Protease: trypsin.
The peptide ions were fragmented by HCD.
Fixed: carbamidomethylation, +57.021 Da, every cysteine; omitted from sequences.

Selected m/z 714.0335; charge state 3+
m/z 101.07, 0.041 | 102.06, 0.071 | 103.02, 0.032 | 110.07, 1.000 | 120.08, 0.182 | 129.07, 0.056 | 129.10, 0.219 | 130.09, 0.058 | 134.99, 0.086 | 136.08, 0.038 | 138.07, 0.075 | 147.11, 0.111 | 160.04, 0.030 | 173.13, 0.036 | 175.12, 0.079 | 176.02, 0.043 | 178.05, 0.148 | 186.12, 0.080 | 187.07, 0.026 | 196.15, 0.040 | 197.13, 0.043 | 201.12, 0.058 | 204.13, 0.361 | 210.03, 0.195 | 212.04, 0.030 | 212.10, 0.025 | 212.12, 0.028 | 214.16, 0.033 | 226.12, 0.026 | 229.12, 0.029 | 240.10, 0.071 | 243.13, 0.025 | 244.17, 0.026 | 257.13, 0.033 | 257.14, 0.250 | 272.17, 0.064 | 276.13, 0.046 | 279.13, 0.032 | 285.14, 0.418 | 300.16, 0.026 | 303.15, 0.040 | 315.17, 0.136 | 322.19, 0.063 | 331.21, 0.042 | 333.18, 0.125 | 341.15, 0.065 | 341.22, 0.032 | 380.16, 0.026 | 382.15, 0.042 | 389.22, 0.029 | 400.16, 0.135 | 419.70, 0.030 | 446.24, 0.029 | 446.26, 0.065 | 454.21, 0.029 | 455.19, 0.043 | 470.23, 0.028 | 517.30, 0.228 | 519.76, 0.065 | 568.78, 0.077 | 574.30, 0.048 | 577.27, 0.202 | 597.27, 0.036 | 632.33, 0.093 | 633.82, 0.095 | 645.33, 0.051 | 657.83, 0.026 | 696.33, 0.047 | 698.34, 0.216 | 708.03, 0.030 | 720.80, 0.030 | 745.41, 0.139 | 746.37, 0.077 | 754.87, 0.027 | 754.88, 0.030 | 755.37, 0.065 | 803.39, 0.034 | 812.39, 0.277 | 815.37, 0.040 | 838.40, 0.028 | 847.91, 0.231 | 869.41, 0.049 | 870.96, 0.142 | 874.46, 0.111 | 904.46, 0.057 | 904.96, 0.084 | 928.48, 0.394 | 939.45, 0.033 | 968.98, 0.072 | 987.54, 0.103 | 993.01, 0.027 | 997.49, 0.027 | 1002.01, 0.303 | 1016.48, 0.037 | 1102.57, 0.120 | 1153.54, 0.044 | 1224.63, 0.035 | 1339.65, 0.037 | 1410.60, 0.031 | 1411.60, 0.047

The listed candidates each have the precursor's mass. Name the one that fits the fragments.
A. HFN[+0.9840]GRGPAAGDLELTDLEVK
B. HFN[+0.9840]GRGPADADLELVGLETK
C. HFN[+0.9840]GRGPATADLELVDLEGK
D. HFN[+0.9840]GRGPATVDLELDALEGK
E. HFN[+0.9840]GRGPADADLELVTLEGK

Answer: D, HFN[+0.9840]GRGPATVDLELDALEGK. Match counts for b and y ions: 9 for A, 9 for B, 17 for C, 30 for D and 15 for E.

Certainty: strong, 90%
Fragment assignments: 110.07 (Imm-H); 285.14 (b2); 928.48 (y18(2+)); 204.13 (y2); 1002.01 (y19(2+)); 812.39 (b15(2+)); 257.14 (a2); 847.91 (b16(2+)); 517.30 (y5); 129.10 (y1-H2O); 698.34 (b13(2+)); 577.27 (b11(2+)); 120.08 (Imm-F); 870.96 (y17(2+)); 745.41 (y7); 315.17 (y3-H2O); 400.16 (b3); 333.18 (y3); 1102.57 (y10); 874.46 (y8); 147.11 (y1); 987.54 (y9); 633.82 (b12(2+)); 632.33 (y6); 904.96 (b17(2+) iso1); 186.12 (y2-H2O); 746.37 (b14-NH3(2+)); 968.98 (b18(2+)); 102.06 (Imm-E); 446.26 (y4); 519.76 (b10(2+)); 130.09 (y1-NH3); 201.12 (internal TV); 904.46 (b17(2+)); 1153.54 (b11); 382.15 (b3-H2O); 173.13 (internal TV-CO); 803.39 (b15-H2O(2+)); 939.45 (b9); 754.88 (b14(2+)); 708.03 (prec-H2O(3+)); 419.70 (b8(2+)); 229.12 (internal DL); 470.23 (b9(2+)); 838.40 (b8); 993.01 (y19-H2O(2+)); 997.49 (b19(2+)); 226.12 (internal GPA); 187.07 (internal DA); 300.16 (internal LDA); 243.13 (internal LE)